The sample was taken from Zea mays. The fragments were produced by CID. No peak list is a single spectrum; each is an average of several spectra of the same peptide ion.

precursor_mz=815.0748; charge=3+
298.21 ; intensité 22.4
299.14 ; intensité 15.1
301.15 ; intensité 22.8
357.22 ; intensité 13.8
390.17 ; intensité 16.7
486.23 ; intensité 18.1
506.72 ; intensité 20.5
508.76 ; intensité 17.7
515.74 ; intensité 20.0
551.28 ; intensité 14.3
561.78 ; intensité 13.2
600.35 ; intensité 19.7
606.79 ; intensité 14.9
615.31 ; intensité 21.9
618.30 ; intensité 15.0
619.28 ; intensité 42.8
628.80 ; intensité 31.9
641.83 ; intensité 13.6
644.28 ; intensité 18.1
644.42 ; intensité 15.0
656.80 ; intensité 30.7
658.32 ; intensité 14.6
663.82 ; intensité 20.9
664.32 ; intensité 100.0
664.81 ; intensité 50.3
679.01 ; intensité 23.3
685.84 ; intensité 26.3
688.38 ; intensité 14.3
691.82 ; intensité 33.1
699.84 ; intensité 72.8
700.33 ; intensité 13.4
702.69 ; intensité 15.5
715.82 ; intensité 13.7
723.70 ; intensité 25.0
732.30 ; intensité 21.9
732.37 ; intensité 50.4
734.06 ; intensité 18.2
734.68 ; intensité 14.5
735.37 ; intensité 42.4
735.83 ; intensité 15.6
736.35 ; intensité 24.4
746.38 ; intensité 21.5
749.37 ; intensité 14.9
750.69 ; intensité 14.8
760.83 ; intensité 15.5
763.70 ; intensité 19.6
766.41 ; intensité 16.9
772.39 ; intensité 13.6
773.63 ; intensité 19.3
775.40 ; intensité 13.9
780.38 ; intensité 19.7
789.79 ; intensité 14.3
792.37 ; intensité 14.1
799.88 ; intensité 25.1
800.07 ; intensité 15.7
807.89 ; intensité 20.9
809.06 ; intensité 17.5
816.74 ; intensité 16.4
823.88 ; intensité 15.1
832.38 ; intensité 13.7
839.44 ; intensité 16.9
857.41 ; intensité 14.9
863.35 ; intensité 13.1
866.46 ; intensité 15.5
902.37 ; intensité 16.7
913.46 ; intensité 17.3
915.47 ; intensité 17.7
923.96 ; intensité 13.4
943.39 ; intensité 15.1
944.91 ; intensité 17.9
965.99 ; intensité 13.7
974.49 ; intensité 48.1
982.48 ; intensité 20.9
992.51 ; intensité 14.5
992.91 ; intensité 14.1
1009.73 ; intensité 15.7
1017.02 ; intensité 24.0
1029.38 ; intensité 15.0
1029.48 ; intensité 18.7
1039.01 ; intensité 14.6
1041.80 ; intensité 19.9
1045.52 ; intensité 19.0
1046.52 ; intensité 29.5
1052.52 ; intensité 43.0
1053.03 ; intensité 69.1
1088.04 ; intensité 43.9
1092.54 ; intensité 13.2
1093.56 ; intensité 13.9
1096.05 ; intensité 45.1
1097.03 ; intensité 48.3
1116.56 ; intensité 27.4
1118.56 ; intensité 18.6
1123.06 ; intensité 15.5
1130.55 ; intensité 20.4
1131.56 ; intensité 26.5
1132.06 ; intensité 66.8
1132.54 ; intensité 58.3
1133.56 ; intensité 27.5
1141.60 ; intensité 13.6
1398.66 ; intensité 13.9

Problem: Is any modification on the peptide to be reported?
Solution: None.

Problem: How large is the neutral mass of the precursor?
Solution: First m/z − 1.00728, then × 3: 2442.203 Da.

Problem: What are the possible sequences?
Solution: SVENVDKQEVAGAAAELLHAASAY
Estimated probability: 99%
Also possible: n/a

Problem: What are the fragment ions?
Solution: 301.15 (internal AASA), 506.72 (b9-NH3++), 619.28 (y6), 628.80 (b12++), 644.28 (b6), 658.32 (y14++), 664.32 (b13++), 664.81 (b13++ isotope), 699.84 (b14++), 700.33 (b14++ isotope), 732.37 (y7), 735.37 (b15++), 772.39 (b7), 799.88 (b16++), 809.06 (p-H2O+++), 974.49 (y9), 1017.02 (b20++), 1029.48 (b9), 1045.52 (y10), 1052.52 (b21++), 1053.03 (b21++ isotope), 1096.05 (b22++), 1116.56 (y11), 1123.06 (b23-NH3++), 1131.56 (b23++), 1132.06 (b23++ isotope), 1132.54 (b23++ 2nd isotope), 1398.66 (b14)

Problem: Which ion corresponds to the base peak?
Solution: Peak at m/z 664.32, assigned b13++: the first 13 residues (SVENVDKQEVAGA), charge 2+.